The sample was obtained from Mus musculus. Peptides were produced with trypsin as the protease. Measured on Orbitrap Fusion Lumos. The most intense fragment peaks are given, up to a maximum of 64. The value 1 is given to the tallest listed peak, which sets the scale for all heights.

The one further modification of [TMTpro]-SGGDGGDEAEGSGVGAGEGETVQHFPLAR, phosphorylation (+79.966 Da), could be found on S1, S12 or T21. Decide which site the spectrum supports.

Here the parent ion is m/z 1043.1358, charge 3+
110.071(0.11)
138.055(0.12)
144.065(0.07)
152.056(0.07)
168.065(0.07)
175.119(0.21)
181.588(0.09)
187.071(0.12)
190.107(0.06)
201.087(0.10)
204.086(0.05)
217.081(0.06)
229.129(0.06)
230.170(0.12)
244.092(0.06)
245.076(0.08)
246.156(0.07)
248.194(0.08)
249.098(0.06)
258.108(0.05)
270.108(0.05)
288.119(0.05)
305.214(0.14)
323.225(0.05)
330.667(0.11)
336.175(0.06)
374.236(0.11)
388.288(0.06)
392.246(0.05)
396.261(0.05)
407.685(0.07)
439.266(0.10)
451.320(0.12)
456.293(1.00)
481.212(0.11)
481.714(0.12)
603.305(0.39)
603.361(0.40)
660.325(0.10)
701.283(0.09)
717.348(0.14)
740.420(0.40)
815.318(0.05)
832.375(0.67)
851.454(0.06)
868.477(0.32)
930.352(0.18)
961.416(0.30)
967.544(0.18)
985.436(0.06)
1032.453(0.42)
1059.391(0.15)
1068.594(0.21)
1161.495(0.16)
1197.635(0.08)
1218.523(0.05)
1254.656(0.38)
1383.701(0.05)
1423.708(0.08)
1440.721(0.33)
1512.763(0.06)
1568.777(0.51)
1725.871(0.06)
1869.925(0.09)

[TMTpro]-S[Phospho]GGDGGDEAEGSGVGAGEGETVQHFPLAR, with S1 as the site. On the basis of b4 at 701.283, b7 at 930.352 and b8 at 1059.391, the site that fits is S1, not S12. Putting the modification on S1 matches y11 at 1254.656, y13 at 1440.721 and y15 at 1568.777; putting it on T21 does not.

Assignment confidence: 0.99
Annotation:
110.071,imm H
175.119,y1
187.071,internal-EG
201.087,internal-EA
217.081,internal-DE-CO
229.129,y2-NH3
244.092,internal-GEG
245.076,internal-DE
246.156,y2
258.108,internal-AEG
270.108,internal-GET-H2O
288.119,internal-GET
305.214,whole tag
439.266,y4-NH3
456.293,y4
603.305,b4-H3PO4
603.361,y5
660.325,b5-H3PO4
701.283,b4
717.348,b6-H3PO4
740.420,y6
815.318,b6
832.375,b7-H3PO4
851.454,y7-NH3
868.477,y7
930.352,b7
961.416,b8-H3PO4
967.544,y8
1032.453,b9-H3PO4
1059.391,b8
1068.594,y9
1161.495,b10-H3PO4
1197.635,y10
1218.523,b11-H3PO4
1254.656,y11
1383.701,y12
1440.721,y13
1568.777,y15